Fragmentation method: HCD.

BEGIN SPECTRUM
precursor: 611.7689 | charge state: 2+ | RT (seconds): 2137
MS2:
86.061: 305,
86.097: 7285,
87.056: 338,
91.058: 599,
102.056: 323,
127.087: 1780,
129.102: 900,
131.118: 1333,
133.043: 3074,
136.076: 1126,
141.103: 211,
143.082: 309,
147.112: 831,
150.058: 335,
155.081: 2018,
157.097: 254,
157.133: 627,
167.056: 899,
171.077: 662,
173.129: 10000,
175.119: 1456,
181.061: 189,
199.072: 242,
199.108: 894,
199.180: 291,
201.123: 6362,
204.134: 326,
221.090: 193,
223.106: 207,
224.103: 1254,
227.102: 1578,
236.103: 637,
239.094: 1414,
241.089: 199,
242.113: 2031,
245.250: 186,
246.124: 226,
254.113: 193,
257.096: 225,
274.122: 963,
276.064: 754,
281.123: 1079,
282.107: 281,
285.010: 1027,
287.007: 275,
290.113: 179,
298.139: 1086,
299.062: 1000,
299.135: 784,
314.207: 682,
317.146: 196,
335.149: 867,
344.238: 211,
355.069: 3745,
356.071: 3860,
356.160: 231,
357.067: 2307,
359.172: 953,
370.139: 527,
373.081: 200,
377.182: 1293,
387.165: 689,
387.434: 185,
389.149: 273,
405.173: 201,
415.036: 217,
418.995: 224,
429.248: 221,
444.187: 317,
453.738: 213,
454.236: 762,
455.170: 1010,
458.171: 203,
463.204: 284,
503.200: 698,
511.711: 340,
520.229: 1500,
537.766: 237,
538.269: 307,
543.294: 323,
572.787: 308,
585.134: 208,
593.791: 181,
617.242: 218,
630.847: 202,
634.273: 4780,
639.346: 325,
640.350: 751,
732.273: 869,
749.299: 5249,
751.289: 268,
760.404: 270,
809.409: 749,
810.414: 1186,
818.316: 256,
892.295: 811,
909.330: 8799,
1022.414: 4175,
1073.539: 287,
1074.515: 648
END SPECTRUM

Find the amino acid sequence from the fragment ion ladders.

Charge 2+ and m/z 611.7689 put the neutral mass of the precursor at 1221.523 Da.

Here is the y series, read from the C-terminus and starting from water plus a proton (19.018):
y1 175.119: +156.101 = R
y2 335.149: +160.030 = C(+57.02)
y3 463.204: +128.055 = Q
y4 520.229: +57.025 = G
y5 634.273: +114.044 = N
y6 749.299: +115.026 = D
y7 909.330: +160.031 = C(+57.02)
y8 1022.414: +113.084 = L/I
Spacing between the final y ion and MH+: 200.12 = a gap that may be L/I + S, or T + V (this step gives no order)

In the b series, reading runs from the N-terminus and begins at a proton (1.007):
b2 201.123: +200.116 = a gap that may be L/I + S, or T + V (this step gives no order)
b3 314.207: +113.084 = L/I

That gives <200.116>LC(+57.02)DNGQC(+57.02)R; these steps do not settle the rest. Read L as L or I.

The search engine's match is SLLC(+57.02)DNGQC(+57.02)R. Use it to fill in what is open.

SL accounts for the 200.116 gap (calc. 200.116).
The whole peptide comes to 1221.523 Da, against 1221.523 measured.

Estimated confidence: 99%
Labelled peaks: Imm-L/I = 86.097 | Imm-N = 87.056 | Imm-C(cam) = 133.043 | a2 = 173.129 | y1 = 175.119 | b2 = 201.123 | internal-LC(+57.02) = 274.122 | internal-C(+57.02)D = 276.064 | b3 = 314.207 | y2 = 335.149 | internal-LC(+57.02)D = 389.149 | y7^2 = 455.170 | y3 = 463.204 | y4-17 = 503.200 | y8^2 = 511.711 | y4 = 520.229 | y5-17 = 617.242 | y5 = 634.273 | y6-17 = 732.273 | y6 = 749.299 | y7 = 909.330 | y8 = 1022.414